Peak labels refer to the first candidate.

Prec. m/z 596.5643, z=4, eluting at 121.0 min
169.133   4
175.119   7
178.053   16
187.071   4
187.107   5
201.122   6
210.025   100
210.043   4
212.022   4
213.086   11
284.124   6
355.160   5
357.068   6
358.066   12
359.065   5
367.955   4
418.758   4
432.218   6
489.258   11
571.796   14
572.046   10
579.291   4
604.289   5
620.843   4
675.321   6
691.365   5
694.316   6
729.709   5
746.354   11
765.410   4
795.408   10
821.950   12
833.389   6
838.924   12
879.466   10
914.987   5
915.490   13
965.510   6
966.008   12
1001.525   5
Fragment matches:
| m/z | ion |
|---|---|
| 169.133 | a2 |
| 175.119 | y1 |
| 284.124 | internal PDA |
| 355.160 | internal PDAA |
| 489.258 | y3 |
| 571.796 | y21⁴⁺ |
| 572.046 | y21⁴⁺ iso1 |
| 604.289 | y4 |
| 675.321 | y5 |
| 691.365 | y19³⁺ |
| 729.709 | y20³⁺ |
| 746.354 | y6 |
| 821.950 | y14²⁺ |
| 833.389 | y7 |
| 879.466 | y15²⁺ |
| 914.987 | y16²⁺ |
| 965.510 | y17²⁺ |
| 966.008 | y17²⁺ iso1 |
Call: VPDAATADALIRDKLSAADWQR
ID confidence: confident, 99%
Theoretical neutral mass: 2382.2292 Da
Precursor error: -0.5 ppm
Bonds covered: 13 of 21
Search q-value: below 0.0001
Residues the ladder does not order: A9-L15, W20-Q21

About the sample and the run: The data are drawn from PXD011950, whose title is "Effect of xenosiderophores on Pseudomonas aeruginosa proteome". The sample is from Pseudomonas aeruginosa PAO1. The study asks how Pseudomonas aeruginosa changes its proteome when it senses siderophores made by other microbes (xenosiderophores). PAO1 was grown under iron starvation with or without different xenosiderophores, and cell lysates were analysed by shotgun proteomics in biological triplicates. Cells lysed by sonication; protein precipitated with ammonium acetate in methanol, reduced, alkylated and digested with trypsin; nanoLC-MS/MS on an EASY-nLC 1000 with a Q Exactive Plus, label-free shotgun proteomics. Proteins were subjected to digestion with trypsin.